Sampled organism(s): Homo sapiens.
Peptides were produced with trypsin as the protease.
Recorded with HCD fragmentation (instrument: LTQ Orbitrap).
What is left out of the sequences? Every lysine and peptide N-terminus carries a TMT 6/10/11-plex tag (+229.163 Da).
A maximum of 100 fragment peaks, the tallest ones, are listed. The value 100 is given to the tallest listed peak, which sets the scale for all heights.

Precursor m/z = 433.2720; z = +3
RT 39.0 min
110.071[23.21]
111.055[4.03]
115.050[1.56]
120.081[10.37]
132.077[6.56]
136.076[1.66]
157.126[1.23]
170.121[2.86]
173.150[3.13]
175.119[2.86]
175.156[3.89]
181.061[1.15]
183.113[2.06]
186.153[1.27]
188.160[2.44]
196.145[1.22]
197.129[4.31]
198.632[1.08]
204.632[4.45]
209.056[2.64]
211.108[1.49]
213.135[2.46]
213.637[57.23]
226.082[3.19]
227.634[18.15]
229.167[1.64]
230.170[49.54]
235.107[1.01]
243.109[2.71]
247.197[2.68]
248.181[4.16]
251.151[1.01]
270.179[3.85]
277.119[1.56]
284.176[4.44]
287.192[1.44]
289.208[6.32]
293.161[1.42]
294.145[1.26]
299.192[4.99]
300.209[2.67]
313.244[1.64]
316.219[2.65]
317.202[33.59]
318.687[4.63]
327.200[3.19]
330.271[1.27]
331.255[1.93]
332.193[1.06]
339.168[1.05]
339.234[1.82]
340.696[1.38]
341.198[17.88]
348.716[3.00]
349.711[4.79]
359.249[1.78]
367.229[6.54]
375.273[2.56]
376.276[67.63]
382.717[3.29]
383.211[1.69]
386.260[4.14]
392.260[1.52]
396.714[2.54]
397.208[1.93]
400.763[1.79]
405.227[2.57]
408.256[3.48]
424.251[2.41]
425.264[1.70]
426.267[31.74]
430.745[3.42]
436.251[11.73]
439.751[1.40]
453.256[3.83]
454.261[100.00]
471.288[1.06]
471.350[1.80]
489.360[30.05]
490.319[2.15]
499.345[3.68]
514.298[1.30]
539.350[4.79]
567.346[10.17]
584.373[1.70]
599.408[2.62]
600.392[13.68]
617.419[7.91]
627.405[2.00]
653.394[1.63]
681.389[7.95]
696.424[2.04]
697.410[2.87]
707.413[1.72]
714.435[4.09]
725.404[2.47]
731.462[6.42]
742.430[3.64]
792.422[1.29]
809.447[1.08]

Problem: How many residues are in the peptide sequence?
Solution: It contains 7 residues.

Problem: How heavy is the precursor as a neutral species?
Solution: M = (m/z − 1.00728) × 3 = 1296.794 Da.

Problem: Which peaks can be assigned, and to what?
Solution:
b2: 454.261
y1: 376.276
tag ion: 230.170
b1: 317.202
a2: 426.267
y2: 489.360
immonium H: 110.071
b2^2: 227.634
b4^2: 341.198
y3-NH3: 600.392
b2-H2O: 436.251
b3: 567.346
b4: 681.389
y3: 617.419
y4: 731.462
a1: 289.208
a3: 539.350
b3^2: 284.176
y4-NH3: 714.435
b6-NH3^2: 453.256
int NQ: 243.109
y3-H2O: 599.408
b5^2: 405.227
b5-NH3^2: 396.714
y2-H2O: 471.350
y1-NH3: 359.249
a4: 653.394
b5-NH3: 792.422
b5: 809.447
b4-H2O^2: 332.193
int HL: 251.151

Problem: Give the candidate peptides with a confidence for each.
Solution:
1. SHLNQLK (secure)

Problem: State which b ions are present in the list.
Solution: b1, b2, b3, b4 and b5.

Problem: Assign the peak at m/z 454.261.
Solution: For m/z 454.261, the assignment is b2: the first 2 residues (SH), charge 1+.

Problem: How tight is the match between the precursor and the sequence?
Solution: Against the calculated m/z of 433.2713, the error is +1.7 ppm.